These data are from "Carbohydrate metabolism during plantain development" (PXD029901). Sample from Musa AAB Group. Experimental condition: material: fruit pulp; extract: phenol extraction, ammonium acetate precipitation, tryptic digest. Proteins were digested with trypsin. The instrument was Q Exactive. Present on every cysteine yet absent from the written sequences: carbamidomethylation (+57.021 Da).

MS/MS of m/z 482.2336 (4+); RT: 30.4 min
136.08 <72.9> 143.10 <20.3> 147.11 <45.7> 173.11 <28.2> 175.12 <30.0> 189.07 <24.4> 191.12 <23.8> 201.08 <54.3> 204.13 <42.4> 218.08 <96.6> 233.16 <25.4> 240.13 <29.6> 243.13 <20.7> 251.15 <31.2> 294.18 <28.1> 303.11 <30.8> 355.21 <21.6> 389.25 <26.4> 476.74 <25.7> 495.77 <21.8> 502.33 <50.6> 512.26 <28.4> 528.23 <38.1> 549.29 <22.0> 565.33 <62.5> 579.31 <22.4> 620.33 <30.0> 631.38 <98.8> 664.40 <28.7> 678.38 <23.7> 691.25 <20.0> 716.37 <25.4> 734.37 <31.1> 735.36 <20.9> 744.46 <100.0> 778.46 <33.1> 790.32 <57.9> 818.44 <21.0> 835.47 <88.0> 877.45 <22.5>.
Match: VPSEDFDLAAFNAGHHAK 0.90
Elemental formula: C86H124N24O27
Calculated monoisotopic mass: 1924.9068 Da
Error: -0.8 ppm
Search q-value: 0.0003
From protein: Alpha-1,4 glucan phosphorylase (GSMUA_145150.1, A0A804IYT3)
Position in protein: 308-325
Residues the ladder does not order: V1-D5, F6-D7, A10-F11, G14-H15, H16-K18
Peak annotations: 355.21 (y3), 549.29 (y5), 620.33 (y6), 734.37 (y7), 476.74 (y9^2), 512.26 (y10^2), 528.23 (b5), 790.32 (b7)